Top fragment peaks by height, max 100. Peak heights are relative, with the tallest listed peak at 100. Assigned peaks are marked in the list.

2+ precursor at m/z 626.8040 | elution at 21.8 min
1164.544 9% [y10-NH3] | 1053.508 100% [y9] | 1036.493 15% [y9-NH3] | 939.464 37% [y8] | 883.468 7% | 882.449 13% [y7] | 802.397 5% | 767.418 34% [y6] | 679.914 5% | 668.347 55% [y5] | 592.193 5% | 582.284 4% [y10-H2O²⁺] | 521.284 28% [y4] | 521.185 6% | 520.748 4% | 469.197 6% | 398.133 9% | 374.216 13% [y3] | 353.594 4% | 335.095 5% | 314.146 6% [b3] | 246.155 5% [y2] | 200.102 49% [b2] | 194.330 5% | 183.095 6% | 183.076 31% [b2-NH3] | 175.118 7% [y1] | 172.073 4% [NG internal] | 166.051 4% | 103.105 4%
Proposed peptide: AQNGDVFFQAR (confidence 99%)
Mods: none
Calculated monoisotopic mass: 1251.5996 Da
Precursor error: -4.9 ppm
Explained intensity: 84%
Bonds covered: 9 of 10
Protein match: Pyruvate:ferredoxin oxidoreductase (nifJ, A0A4P9C5U9)
Protein positions: 219-229
Taxon: Eubacterium maltosivorans
Neutral mass: 1251.593 Da
Peptide ends: one end was not made by the enzyme
Order not fixed by the main ion series: A1-Q2

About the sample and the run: This sample is of Eubacterium maltosivorans origin. The sample: material: cells; medium: basal medium with 2.5 g/L peptone and 2.5 g/L yeast extract; time: late exponential phase. Proteins were cut into peptides with trypsin. MS instrument: Orbitrap Exploris 480 | fragmentation: HCD.